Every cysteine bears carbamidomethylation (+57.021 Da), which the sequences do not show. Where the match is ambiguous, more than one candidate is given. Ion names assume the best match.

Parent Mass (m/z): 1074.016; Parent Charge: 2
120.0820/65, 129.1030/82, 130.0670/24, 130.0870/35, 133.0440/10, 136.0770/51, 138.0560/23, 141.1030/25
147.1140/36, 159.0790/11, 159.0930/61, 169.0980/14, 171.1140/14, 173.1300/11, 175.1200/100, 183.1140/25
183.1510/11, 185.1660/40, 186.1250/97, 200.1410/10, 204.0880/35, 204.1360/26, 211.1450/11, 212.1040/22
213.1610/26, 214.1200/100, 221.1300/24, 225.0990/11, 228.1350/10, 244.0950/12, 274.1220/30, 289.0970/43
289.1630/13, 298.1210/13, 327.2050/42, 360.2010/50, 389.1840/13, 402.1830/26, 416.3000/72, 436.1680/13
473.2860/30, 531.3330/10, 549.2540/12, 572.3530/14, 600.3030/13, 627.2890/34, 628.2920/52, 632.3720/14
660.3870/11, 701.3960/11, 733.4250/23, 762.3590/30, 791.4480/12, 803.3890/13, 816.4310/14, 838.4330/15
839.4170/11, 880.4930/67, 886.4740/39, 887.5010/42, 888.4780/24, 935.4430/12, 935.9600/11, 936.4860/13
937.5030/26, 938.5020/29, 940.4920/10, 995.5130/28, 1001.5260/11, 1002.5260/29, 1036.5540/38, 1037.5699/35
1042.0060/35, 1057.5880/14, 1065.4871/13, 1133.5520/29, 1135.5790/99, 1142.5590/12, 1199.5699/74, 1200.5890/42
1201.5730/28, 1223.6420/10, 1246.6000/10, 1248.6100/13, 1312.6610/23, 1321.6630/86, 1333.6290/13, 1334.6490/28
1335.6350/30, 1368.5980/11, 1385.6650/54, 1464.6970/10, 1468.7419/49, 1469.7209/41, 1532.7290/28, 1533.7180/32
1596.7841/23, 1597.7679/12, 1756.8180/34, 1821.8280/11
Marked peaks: [(175.1200, "y1 +R"), (416.3000, "y3 +KL"), (531.3330, "y4 +D"), (632.3720, "y5 +T"), (733.4250, "y6 +T"), (880.4930, "y7 +F"), (995.5130, "y8 +D"), (1142.5590, "y9 +M(ox)"), (1199.5699, "y10 +G"), (1385.6650, "y11 +W"), (1532.7290, "y12 +F"), (214.1200, "b2 +NV"), (327.2050, "b3 +L"), (762.3590, "b6 +CQF"), (1135.5790, "y10-CH4SO"), (1321.6630, "y11-CH4SO"), (1596.7841, "y13-CH4SO"), (1756.8180, "y14-CH4SO"), (186.1250, "a2"), (1042.0060, "precursor-CH4SO^2"), (402.1830, "int LCQ"), (436.1680, "int CQF"), (549.2540, "int LCQF"), (120.0820, "F immonium"), (133.0440, "C(cam) immonium"), (159.0930, "W immonium")]
Suggested sequence: NVLCQFWGM(ox)DFTTDKLR, probability 99%
Monoisotopic mass: 2145.9976 Da
Bond coverage: 13 of 16
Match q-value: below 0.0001
Neutral mass: 2146.017 Da

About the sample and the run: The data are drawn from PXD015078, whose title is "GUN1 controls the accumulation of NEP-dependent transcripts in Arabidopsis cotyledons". Species of origin: Arabidopsis thaliana. Enzyme used for proteolysis: trypsin. These spectra were measured on Q Exactive.